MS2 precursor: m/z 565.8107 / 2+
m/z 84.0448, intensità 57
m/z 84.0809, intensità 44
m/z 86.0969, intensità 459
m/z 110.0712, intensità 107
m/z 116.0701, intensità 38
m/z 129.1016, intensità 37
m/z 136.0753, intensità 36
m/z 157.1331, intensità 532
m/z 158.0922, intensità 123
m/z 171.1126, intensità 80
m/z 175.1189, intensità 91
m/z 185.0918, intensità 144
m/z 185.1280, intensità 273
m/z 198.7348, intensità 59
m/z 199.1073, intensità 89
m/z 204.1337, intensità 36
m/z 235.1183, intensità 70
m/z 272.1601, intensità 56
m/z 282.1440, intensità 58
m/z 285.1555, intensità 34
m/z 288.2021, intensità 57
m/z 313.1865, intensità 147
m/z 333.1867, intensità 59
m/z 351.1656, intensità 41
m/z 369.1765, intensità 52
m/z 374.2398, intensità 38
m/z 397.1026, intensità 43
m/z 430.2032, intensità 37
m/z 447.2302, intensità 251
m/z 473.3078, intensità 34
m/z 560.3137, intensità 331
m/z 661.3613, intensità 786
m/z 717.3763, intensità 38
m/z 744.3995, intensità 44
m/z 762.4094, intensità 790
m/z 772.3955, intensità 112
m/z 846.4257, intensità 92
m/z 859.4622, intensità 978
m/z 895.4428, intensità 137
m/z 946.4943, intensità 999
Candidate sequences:
1. AISPTTINTGR [0.99]
Chemical formula: C47H83N15O17; Precursor error: -2.0 ppm; Explained intensity: 82%; Backbone bonds with an ion: 8 of 10; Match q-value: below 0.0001; Neutral mass: 1129.607 Da; Order not shown by the fragments: A1-I2, T9-G10
Peak labels: 175.12 is y1, 333.19 is y3, 447.23 is y4, 560.31 is y5, 661.36 is y6, 762.41 is y7, 859.46 is y8, 946.49 is y9, 185.13 is b2, 272.16 is b3, 158.09 is y1-NH3, 430.20 is y4-NH3, 744.40 is y7-H2O, 157.13 is a2, 171.11 is int. PT-CO, 185.09 is int. SP, 199.11 is int. PT, 86.10 is Imm-L/I

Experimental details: Taxonomy: Schistosoma mansoni. Recorded for this sample: material: esophageal fragment of adult worm; time: adult, 45 days after mouse infection. The proteins were cleaved with trypsin. The experiment used Q Exactive HF as its mass spectrometer.